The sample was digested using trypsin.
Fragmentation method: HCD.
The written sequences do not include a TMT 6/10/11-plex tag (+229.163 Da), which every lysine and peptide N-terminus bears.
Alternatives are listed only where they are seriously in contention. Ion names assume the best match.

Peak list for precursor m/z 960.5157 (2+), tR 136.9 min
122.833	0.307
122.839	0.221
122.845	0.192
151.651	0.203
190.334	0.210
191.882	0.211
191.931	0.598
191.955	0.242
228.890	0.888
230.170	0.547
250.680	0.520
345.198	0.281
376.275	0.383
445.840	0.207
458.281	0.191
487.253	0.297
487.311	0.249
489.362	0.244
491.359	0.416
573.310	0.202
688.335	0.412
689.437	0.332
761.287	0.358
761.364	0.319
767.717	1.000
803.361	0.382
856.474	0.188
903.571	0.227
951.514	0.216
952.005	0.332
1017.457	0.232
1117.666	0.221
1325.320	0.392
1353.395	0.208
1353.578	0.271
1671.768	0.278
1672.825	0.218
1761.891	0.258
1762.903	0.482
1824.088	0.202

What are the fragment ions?
230.170 -> intact tag; 688.335 -> b4; 376.275 -> y1; 803.361 -> b5; 689.437 -> y4; 952.005 -> prec-NH3++; 345.198 -> b1; 489.362 -> y2; 1017.457 -> b7; 903.571 -> y6; 1117.666 -> y8; 951.514 -> prec-H2O++; 573.310 -> b3; 458.281 -> b2

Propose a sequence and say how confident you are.
DLDDDVDTLAELK
Certainty: 99%
Also possible: none

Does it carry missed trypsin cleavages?
No.